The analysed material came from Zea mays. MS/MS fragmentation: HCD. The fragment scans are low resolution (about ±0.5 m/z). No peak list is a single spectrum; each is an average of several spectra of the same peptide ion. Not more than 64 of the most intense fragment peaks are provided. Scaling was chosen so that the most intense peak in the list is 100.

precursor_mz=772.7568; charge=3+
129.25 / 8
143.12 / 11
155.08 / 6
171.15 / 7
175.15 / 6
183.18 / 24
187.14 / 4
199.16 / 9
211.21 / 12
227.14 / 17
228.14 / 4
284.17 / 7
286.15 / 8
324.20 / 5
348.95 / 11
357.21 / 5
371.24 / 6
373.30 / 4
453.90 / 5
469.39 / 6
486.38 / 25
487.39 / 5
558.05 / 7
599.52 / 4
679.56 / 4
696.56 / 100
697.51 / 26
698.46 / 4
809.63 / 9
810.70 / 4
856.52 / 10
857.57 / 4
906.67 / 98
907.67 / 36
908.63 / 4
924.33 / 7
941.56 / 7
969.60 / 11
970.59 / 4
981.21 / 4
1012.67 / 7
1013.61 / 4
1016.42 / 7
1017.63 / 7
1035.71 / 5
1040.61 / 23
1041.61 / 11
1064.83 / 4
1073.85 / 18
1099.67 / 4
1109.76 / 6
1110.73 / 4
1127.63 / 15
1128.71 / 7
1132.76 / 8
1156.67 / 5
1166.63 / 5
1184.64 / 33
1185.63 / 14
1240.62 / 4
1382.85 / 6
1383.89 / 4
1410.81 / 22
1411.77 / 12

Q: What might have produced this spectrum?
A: AVDAIDRDLASGPEPLPLPTLR
Confidence: 99%

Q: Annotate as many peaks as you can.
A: 143.12 [a2], 171.15 [b2], 175.15 [y1], 286.15 [b3], 348.95 [y6²⁺], 357.21 [b4], 453.90 [y8²⁺], 469.39 [y4-NH3], 486.38 [y4], 487.39 [y4 M+1], 599.52 [y5], 679.56 [y6-NH3], 696.56 [y6], 697.51 [y6 M+1], 809.63 [y7], 810.70 [y7 M+1], 856.52 [b8], 906.67 [y8], 907.67 [y8 M+1], 924.33 [y17²⁺], 941.56 [a9], 969.60 [b9], 970.59 [b9 M+1], 1012.67 [a10], 1016.42 [y19²⁺], 1017.63 [y9-H2O], 1035.71 [y9], 1040.61 [b10], 1041.61 [b10 M+1], 1073.85 [y20²⁺], 1127.63 [b11], 1128.71 [b11 M+1], 1132.76 [y10], 1166.63 [b12-H2O], 1184.64 [b12], 1185.63 [b12 M+1], 1410.81 [b14], 1411.77 [b14 M+1]